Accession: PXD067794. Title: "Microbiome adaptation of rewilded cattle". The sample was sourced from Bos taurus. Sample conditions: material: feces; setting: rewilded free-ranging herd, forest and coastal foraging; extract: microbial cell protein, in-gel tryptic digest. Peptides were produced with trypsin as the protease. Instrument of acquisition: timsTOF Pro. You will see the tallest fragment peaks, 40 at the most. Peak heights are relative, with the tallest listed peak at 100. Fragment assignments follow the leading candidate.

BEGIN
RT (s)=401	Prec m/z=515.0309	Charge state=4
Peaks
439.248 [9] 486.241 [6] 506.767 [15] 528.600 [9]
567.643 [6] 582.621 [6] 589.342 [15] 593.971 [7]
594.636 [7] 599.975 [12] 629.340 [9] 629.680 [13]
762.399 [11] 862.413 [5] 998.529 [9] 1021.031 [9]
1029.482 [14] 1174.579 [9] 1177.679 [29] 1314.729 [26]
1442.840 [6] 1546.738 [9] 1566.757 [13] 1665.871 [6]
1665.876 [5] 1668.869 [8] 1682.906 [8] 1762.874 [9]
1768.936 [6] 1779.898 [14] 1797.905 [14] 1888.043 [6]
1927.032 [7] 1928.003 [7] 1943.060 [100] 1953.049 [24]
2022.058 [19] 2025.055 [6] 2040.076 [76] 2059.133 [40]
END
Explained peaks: 1177.679 y10 | 589.342 y10²⁺ | 1314.729 y11 +H | 1442.840 y12 +K | 567.643 y14³⁺ +EE | 629.340 y16³⁺ +GK | 1943.060 y17 +G | 528.600 b14³⁺ | 1797.905 b16 +IT | 599.975 b16³⁺ | 1682.906 y14-H2O | 862.413 b8-H2O | 1566.757 b14-NH3 | 1779.898 b16-H2O | 629.680 y16³⁺+i
Leading candidate: NGGKEEKHHRPGQQITLK (90%)
Formula: C87H145N31O27; Calculated monoisotopic mass: 2056.0926 Da; Matched intensity: 46%; Bond coverage: 8 of 17; Protein: Complement C3 (C3, Q2UVX4); Species: Bos taurus; Residues the ladder does not order: G3-K4, H9-Q14, I15-T16, L17-K18